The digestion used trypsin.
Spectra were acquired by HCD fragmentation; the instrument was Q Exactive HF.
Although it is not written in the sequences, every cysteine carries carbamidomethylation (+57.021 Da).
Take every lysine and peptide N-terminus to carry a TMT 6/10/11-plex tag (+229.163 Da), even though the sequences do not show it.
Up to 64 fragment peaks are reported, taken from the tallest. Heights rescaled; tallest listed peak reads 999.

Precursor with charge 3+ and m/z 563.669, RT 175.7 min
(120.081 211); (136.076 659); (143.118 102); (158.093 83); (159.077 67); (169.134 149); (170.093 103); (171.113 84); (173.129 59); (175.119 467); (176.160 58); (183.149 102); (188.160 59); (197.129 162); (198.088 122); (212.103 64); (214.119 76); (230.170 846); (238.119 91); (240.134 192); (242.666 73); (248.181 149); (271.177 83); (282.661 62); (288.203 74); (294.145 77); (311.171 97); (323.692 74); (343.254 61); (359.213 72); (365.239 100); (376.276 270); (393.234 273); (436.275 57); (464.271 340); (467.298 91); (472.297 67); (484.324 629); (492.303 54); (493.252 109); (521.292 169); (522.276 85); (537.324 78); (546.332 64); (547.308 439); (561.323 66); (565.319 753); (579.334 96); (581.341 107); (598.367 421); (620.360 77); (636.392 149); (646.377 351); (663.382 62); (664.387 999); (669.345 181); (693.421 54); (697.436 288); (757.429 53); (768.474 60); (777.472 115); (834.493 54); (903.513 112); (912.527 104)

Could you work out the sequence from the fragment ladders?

The uncharged mass of the precursor at m/z 563.669 (3+) is 1687.985 Da.

The y-ion series, read from the C-terminus, with a start of 19.018 (water plus a proton):
y1 175.119: +156.101 = R
y2 288.203: +113.084 = L/I
y4 484.324: +196.121 = possibly P + V
y5 598.367: +114.043 = N
y6 697.436: +99.069 = V
y7 768.474: +71.038 = A
y9 912.527: +144.053 = possibly G + S
Step from the last y ion to MH+: 776.47 = residues not identified by this step

Here is the b series, read from the N-terminus and starting from a proton (1.007):
b1 393.234: +392.227 = Y with the terminal +229.16
b2 464.271: +71.037 = A
b3 565.319: +101.048 = T
b4 664.387: +99.068 = V
b5 777.472: +113.085 = L/I
b6 834.493: +57.021 = G

Between the cleavages of b 834.493 and y 768.474, by the precursor mass: 87.03 = S

Sequence with mass gaps: YATVLGSAVN{196.121}LR. Each L may be isoleucine.

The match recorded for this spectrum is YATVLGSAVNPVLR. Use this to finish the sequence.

Gap 196.121 -> PV (196.121)
Total: 1687.982 Da calculated, 1687.985 Da from the precursor.

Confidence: firm
Fragment annotation:
* 664.387 = b4
* 230.170 = whole tag
* 565.319 = b3
* 136.076 = immonium Y
* 484.324 = y4
* 175.119 = y1
* 547.308 = b3-H2O
* 598.367 = y5
* 646.377 = b4-H2O
* 464.271 = b2
* 697.436 = y6
* 393.234 = b1
* 197.129 = PV internal
* 169.134 = PV-CO internal
* 636.392 = a4
* 777.472 = b5
* 903.513 = b7-H2O
* 581.341 = y5-NH3
* 912.527 = y9
* 143.118 = LG-CO internal
* 365.239 = a1
* 311.171 = VNP internal
* 467.298 = y4-NH3
* 171.113 = LG internal
* 158.093 = y1-NH3
* 271.177 = y2-NH3
* 537.324 = a3
* 214.119 = VN internal
* 288.203 = y2
* 242.666 = y4^2
* 159.077 = SA internal
* 212.103 = NP internal
* 768.474 = y7
* 436.275 = a2
* 834.493 = b6